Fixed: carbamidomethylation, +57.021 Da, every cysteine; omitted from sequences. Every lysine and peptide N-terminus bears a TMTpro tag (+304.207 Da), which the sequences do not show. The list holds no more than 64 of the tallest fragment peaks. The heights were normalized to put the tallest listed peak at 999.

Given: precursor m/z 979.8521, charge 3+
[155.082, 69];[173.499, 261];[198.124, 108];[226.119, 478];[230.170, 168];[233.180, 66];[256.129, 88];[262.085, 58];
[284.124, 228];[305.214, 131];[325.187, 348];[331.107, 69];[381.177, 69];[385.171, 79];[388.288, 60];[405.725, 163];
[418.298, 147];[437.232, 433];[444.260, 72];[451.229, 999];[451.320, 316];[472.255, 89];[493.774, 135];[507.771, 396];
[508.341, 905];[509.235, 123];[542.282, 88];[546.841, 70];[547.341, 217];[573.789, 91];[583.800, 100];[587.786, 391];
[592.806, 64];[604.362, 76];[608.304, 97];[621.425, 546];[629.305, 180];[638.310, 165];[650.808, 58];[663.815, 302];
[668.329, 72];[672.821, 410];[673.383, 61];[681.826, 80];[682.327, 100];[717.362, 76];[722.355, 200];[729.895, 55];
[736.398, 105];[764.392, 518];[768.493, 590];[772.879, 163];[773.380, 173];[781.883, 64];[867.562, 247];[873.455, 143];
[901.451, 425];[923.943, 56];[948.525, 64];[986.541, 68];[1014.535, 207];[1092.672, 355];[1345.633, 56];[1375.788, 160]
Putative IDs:
1. IEGCHICTSVTPGEPQVFLGK (confidence 99%)
Mods: only the fixed ones; Molecular formula: C117[13C]14H211N29[15N]4O38S2; Theoretical neutral mass: 2936.5385 Da; Error: -1.4 ppm; Intensity explained: 80%; Bond coverage: 16 of 20
Assigned peaks: 451.320 y1, 508.341 y2, 621.425 y3, 768.493 y4, 867.562 y5, 1092.672 y7, 546.841 y7²⁺, 1375.788 y10, 418.298 b1, 547.341 b2, 604.362 b3, 764.392 b4, 901.451 b5, 451.229 b5²⁺, 1014.535 b6, 507.771 b6²⁺, 587.786 b7²⁺, 638.310 b8²⁺, 681.826 b9²⁺, 781.883 b11²⁺, 629.305 b8-H2O²⁺, 672.821 b9-H2O²⁺, 722.355 b10-H2O²⁺, 772.879 b11-H2O²⁺, 736.398 a4, 873.455 a5, 986.541 a6, 155.082 internal PG, 198.124 internal PQ-CO, 226.119 internal PQ, 256.129 internal TPG, 262.085 internal CT, 284.124 internal PGE, 325.187 internal PQV, 381.177 internal PGEP, 385.171 internal TPGE, 472.255 internal PQVF, 509.235 internal PGEPQ, 608.304 internal PGEPQV, 305.214 whole tag, 682.327 b9²⁺ M+1, 773.380 b11-H2O²⁺ M+1

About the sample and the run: The sample derives from Rattus norvegicus. Sample conditions: material: whole brain. Digested with trypsin. Instrument: Orbitrap Fusion, HCD.